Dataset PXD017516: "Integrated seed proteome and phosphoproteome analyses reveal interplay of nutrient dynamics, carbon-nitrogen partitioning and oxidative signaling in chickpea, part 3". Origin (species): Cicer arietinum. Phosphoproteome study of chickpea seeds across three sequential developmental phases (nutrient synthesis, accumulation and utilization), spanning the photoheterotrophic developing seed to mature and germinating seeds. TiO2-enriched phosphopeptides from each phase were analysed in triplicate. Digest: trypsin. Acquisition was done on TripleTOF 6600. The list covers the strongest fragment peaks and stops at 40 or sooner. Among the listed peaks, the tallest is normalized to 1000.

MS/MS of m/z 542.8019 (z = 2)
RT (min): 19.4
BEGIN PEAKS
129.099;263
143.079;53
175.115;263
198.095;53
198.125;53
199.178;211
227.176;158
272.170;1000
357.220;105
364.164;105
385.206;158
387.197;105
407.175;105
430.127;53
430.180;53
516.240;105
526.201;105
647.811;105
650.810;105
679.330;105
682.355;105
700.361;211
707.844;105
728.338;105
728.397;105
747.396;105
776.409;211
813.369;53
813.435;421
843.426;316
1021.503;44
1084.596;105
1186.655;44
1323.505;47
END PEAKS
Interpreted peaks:
* 175.115 = y1
* 272.170 = y2
* 387.197 = y3
* 516.240 = y4
* 728.397 = y6
* 843.426 = y7
* 357.220 = b3
* 813.435 = b7
* 1084.596 = prec
Putative peptide: IKDIVEDPR 0.99
Modifications: none
Precursor mass error: -2.9 ppm
Explained intensity: 48%
Source protein: dihydrolipoyllysine-residue succinyltransferase (LOC101509571, A0A3Q7K7X4)
Precursor neutral mass: 1083.589 Da
Order not shown by the fragments: I1-K2, I4-V5